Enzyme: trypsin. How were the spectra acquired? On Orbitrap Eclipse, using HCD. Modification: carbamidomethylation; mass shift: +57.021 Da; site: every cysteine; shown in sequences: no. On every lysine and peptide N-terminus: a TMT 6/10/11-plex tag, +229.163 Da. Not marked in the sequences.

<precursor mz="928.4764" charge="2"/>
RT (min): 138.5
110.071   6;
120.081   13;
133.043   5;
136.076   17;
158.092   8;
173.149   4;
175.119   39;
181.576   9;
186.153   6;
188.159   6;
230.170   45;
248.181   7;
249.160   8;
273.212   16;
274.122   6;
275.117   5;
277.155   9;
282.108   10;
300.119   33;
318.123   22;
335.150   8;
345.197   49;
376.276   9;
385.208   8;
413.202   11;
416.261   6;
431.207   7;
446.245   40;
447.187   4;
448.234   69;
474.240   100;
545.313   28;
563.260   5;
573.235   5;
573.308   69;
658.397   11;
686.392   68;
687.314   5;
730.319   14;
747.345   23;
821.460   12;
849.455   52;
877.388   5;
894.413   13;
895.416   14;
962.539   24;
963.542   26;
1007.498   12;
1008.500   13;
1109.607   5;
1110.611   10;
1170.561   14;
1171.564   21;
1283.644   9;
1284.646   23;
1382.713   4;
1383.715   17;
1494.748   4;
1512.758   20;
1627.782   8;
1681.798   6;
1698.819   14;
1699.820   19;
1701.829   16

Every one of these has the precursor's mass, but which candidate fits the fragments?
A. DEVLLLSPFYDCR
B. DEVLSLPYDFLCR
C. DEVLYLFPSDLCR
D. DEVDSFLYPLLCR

Candidate C. b and y ions with a match: 9 for A, 10 for B, 17 for C and 8 for D.

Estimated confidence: very strong, 99%
Peaks accounted for: 175.119 [y1 +R] | 335.150 [y2 +C] | 448.234 [y3 +L] | 563.260 [y4 +D] | 747.345 [y6 +PS] | 894.413 [y7 +F] | 1007.498 [y8 +L] | 1170.561 [y9 +Y] | 1283.644 [y10 +L] | 1382.713 [y11 +V] | 345.197 [b1 +D] | 474.240 [b2 +E] | 573.308 [b3 +V] | 686.392 [b4 +L] | 849.455 [b5 +Y] | 962.539 [b6 +L] | 1109.607 [b7 +F] | 158.092 [y1-NH3] | 318.123 [y2-NH3] | 431.207 [y3-NH3] | 730.319 [y6-NH3] | 877.388 [y7-NH3] | 446.245 [a2] | 545.313 [a3] | 658.397 [a4] | 821.460 [a5] | 249.160 [int. LY-CO] | 274.122 [int. LC] | 277.155 [int. LY] | 282.108 [int. PSD-H2O] | 300.119 [int. PSD] | 413.202 [int. PSDL] | 447.187 [int. FPSD] | 573.235 [int. PSDLC] | 120.081 [Imm-F] | 133.043 [Imm-C(cam)] | 136.076 [Imm-Y] | 230.170 [cleaved tag] | 895.416 [y7 M+1] | 963.542 [b6 M+1] | 1008.500 [y8 M+1]